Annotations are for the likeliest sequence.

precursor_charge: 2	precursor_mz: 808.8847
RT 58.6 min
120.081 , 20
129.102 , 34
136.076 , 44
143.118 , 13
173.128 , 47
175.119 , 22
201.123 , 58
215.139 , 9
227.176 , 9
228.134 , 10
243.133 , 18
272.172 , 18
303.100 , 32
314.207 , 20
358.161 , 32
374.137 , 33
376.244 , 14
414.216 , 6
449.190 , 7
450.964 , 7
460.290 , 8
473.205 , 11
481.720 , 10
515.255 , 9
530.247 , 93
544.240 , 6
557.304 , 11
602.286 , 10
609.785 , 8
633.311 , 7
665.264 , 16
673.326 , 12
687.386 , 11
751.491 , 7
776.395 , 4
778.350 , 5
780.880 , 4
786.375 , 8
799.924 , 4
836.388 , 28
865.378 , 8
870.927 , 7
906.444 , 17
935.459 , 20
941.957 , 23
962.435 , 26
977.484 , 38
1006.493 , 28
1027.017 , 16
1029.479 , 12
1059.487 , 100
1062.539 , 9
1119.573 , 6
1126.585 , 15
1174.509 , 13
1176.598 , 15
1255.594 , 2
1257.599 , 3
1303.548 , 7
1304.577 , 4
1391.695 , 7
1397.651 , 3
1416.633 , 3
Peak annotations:
y1 +R 175.119
y5 449.190
y7 +SE 665.264
y8 +I 778.350
y9 +S 865.378
y10 +P 962.435
y10(2+) 481.720
y11 +P 1059.487
y11(2+) 530.247
y12 +D 1174.509
y13 +E 1303.548
y14 +L 1416.633
b2 +SI 201.123
b3 +L 314.207
y10-NH3(2+) 473.205
a2 173.128
internal-LE-CO 215.139
internal-IL 227.176
internal-LE 243.133
internal-LED 358.161
Sequences that fit: {"SILEDPPSISEGCGGR": "confident, 99%"}
Modifications: none | Calculated mass: 1615.7512 Da | Precursor mass error: +2.3 ppm | Cleavages seen: 10 of 15 | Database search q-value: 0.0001 | Protein match: Integrator complex subunit 13 (IntS13, Q8QZV7) | Neutral mass: 1615.755 Da | Order not fixed by the main ion series: S1-I2, S10-E11, G12-G15

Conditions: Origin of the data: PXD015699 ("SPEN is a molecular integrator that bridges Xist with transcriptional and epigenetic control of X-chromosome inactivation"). The sample derives from Mus musculus. The sample: material: nuclear extract; extract: GFP-trap immunoprecipitate. Enzymatic digestion was performed using trypsin. Instrument used: Q Exactive HF-X. Fragmentation used: HCD.